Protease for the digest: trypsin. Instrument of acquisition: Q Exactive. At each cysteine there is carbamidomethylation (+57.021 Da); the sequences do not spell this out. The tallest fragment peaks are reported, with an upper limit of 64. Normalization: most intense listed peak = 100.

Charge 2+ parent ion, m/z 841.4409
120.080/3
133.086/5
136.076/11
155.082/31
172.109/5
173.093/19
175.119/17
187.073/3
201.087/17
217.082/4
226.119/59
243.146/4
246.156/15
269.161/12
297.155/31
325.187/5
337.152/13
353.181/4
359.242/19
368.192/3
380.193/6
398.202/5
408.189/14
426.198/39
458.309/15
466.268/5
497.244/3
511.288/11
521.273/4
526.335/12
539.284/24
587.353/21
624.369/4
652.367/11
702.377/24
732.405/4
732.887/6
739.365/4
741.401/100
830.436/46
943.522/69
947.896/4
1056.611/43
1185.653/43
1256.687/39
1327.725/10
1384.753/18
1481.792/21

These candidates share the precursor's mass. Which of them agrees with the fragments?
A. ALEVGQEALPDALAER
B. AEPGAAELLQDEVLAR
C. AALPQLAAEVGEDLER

The peptide is AEPGAAELLQDEVLAR (B). The number of matched b and y ions is 1 for A, 18 for B and 1 for C.

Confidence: 0.99
Peak labels:
  175.119 y(1)
  246.156 y(2)
  359.242 y(3)
  458.309 y(4)
  587.353 y(5)
  702.377 y(6)
  830.436 y(7)
  943.522 y(8)
  1056.611 y(9)
  1185.653 y(10)
  1256.687 y(11)
  1327.725 y(12)
  1384.753 y(13)
  1481.792 y(14)
  741.401 y(14)++
  201.087 b(2)
  426.198 b(5)
  739.365 b(8)
  732.405 y(14)-H2O++
  732.887 y(14)-NH3++
  337.152 b(4)-H2O
  408.189 b(5)-H2O
  173.093 a(2)
  398.202 a(5)
  155.082 int(PG)
  226.119 int(PGA)
  297.155 int(PGAA)
  539.284 int(PGAAEL)